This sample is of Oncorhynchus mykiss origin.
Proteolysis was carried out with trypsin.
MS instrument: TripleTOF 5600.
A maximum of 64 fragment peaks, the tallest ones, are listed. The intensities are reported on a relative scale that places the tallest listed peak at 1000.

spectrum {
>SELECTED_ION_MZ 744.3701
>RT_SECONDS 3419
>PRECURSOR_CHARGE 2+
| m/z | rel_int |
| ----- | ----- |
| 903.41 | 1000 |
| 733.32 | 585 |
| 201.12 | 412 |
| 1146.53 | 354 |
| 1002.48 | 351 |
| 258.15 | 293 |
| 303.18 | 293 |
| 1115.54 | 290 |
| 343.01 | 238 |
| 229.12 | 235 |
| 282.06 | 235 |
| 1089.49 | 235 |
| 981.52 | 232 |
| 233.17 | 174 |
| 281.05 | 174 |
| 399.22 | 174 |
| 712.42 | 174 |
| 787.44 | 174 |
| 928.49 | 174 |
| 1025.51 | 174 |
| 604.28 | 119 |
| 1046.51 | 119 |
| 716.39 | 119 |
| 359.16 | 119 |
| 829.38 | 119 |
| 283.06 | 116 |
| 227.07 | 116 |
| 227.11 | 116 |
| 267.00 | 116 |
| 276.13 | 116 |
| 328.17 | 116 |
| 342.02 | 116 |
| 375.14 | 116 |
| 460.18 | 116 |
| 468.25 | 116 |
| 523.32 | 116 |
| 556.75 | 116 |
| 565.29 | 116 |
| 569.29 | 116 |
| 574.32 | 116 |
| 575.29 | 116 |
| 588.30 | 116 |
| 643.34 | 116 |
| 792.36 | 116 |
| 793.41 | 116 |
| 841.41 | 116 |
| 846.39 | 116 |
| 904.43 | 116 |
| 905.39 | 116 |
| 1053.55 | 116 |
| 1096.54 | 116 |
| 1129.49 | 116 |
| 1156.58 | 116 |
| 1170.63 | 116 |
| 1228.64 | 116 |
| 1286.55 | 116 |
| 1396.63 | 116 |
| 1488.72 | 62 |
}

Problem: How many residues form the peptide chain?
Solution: The peptide has 14 residues.

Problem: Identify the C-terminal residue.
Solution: The residue is arginine (R).

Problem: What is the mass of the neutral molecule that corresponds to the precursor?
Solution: 1486.726 Da, which is the difference m/z − 1.00728 multiplied by 2.

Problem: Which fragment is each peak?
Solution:
ion	m/z
y2	303.18
y5	604.28
y6	733.32
y7	846.39
y8	903.41
y9	1002.48
y11	1146.53
b2	229.12
b4	399.22
y7-17	829.38
y11-17	1129.49
b5-18	468.25
a2	201.12

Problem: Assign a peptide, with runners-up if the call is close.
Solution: DILGSVGIEADDQR [almost certain]

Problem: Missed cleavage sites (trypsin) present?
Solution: Zero missed sites.

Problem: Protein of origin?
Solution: Large ribosomal subunit protein P2 (GSONMT00025883001, A0A060YEX8), residues 25 to 38 (shared; other genes: 1).

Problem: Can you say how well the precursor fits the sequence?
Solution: With a calculated m/z of 744.3705, the error comes to -0.5 ppm.